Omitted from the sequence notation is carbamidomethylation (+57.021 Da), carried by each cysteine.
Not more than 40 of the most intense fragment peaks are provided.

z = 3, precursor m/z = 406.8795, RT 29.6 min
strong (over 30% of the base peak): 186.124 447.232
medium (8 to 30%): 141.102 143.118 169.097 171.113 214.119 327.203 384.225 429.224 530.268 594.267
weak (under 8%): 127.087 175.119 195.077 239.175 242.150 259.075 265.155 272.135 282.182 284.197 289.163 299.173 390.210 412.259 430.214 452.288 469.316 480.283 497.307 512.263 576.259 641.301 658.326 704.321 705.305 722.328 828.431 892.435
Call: NVIGLQM[Oxidation]GTNR (99%)
PTMs: oxidation on M7
Calculated mass: 1217.6187 Da
Precursor error: -1.6 ppm
Protein: Transgelin-2 (TAGLN2, P37802)
Position in protein: 172-182
Organism: Homo sapiens
Order not fixed by the main ion series: N1-V2
Marked peaks: 143.118 int(IG-CO), 171.113 int(IG), 175.119 y_1+, 186.124 a_2+, 214.119 b_2+, 242.150 int(LQ), 272.135 y_2-NH3+, 284.197 int(IGL), 289.163 y_2+, 299.173 int(GLQ), 327.203 b_3+, 384.225 b_4+, 390.210 y_3+, 412.259 int(IGLQ), 429.224 y_4-H2O+, 447.232 y_4+, 469.316 a_5+, 480.283 b_5-NH3+, 497.307 b_5+, 530.268 y_5-CH4SO+, 576.259 y_5-H2O+, 594.267 y_5+, 658.326 y_6-CH4SO+, 704.321 y_6-H2O+, 705.305 y_6-NH3+, 722.328 y_6+, 828.431 y_8-CH4SO+, 892.435 y_8+

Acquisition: The sample was taken from Homo sapiens. The protease here was trypsin. Spectra were acquired by HCD fragmentation.